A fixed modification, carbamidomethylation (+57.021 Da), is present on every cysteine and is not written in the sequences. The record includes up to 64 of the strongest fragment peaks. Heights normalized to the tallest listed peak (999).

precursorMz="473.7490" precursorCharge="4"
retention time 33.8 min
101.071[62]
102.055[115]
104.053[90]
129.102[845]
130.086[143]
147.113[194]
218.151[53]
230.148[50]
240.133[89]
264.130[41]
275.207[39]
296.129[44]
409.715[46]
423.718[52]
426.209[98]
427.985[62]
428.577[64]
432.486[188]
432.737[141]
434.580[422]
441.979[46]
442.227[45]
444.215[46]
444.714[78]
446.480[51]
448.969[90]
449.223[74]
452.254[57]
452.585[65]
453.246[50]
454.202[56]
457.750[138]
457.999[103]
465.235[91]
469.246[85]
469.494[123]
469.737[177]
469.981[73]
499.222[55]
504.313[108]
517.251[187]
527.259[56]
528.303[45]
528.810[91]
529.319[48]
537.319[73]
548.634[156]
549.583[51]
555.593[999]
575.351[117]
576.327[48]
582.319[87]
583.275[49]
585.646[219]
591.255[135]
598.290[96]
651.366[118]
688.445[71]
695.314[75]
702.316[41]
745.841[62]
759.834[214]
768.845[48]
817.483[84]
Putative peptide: M(+15.99)TARDPMQKELATQKK
Probability: 98%
Chemical formula: C78H138N24O26S2
Calculated monoisotopic mass: 1890.9656 Da
Mass error: +0.7 ppm
Share of listed intensity explained: 46%
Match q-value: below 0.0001
Observed mass: 1890.967 Da
Peak assignments:
101.071 → Imm-Q
102.055 → Imm-E
104.053 → Imm-M
129.102 → y1-H2O
130.086 → y1-NH3
147.113 → y1
230.148 → y6+++
275.207 → y2
296.129 → b5++
434.580 → y11+++
457.750 → precursor-CH4SO++++
457.999 → precursor-CH4SO++++ M+1
469.246 → precursor-H2O++++
469.494 → precursor-NH3++++
504.313 → y4
527.259 → b5-CH4SO
528.810 → y9-NH3++
537.319 → y9++
548.634 → y14+++
575.351 → y5
582.319 → y15+++
591.255 → b5
651.366 → y11++
817.483 → y7

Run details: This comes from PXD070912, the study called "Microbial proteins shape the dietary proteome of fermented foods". Sample conditions: material: tempeh; extract: SDS lysate, S-Trap tryptic peptides. For digestion, trypsin was used. These are HCD spectra acquired on Orbitrap Exploris 480.